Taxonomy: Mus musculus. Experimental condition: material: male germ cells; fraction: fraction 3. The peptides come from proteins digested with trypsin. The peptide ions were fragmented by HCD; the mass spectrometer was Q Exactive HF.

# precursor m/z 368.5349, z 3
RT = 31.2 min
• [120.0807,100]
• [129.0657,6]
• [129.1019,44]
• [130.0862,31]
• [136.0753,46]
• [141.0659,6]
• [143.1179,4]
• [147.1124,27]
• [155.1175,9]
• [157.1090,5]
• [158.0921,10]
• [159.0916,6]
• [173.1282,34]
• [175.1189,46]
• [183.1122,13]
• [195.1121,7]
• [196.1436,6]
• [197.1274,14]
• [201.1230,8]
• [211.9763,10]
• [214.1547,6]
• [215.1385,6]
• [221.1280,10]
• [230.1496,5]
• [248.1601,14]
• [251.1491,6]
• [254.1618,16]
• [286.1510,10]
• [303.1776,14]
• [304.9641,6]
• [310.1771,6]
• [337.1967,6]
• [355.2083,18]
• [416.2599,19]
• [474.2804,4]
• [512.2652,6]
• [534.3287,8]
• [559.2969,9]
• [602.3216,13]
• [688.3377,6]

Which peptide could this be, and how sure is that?
RPTFGELQR
Confidence: 99%

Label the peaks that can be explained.
mz,ion
120.0807,imm F
175.1189,y1
416.2599,y3
355.2083,b3
254.1618,b2
303.1776,y2
602.3216,y5
158.0921,y1-NH3
286.1510,y2-NH3
559.2969,b5
337.1967,b3-H2O
688.3377,b6
157.1090,y1-H2O

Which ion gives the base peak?
m/z 120.0807 represents imm F, namely the immonium ion of phenylalanine.

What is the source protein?
tRNA endonuclease ANKZF1 (Ankzf1, Q80UU1), residues 354 to 362.